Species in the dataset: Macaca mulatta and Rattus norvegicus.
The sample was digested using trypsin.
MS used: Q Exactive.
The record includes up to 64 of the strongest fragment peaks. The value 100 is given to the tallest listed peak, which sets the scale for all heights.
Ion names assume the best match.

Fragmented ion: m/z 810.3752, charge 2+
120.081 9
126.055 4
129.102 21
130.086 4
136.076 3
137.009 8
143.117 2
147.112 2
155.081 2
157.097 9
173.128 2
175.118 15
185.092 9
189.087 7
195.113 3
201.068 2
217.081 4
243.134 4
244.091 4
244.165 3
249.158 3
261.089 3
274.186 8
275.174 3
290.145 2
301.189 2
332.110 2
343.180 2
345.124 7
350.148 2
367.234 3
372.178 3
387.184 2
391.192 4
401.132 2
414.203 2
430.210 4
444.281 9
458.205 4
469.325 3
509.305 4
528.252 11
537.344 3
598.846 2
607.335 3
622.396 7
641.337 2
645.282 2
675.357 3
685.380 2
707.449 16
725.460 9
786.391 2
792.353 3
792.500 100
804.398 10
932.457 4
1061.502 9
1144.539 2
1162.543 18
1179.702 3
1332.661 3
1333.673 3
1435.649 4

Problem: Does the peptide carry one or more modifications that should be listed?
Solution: Nope.

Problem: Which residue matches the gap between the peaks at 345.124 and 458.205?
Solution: A residue mass of 113.084, that of leucine or isoleucine (L/I), matches the observed gap of 113.081.

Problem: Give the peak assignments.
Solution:
m/z 175.118: y1
m/z 290.145: y2
m/z 391.192: y3
m/z 528.252: y4
m/z 641.337: y5
m/z 804.398: y6
m/z 932.457: y7
m/z 1061.502: y8
m/z 1162.543: y9
m/z 1332.661: y11
m/z 1435.649: y12
m/z 185.092: b2
m/z 345.124: b4
m/z 458.205: b5
m/z 786.391: y6-H2O
m/z 1144.539: y9-H2O
m/z 157.097: a2
m/z 430.210: a5
m/z 136.076: immonium Y
m/z 1333.673: y11 13C

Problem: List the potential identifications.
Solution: SPCGLTEQYLHTDR
Confidence: very strong

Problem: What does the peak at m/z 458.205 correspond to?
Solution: Ion b5 is the peak at m/z 458.205: the first 5 residues (SPCGL), charge 1+.

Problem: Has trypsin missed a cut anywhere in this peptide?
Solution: No, none.

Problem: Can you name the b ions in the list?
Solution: b2, b4 and b5.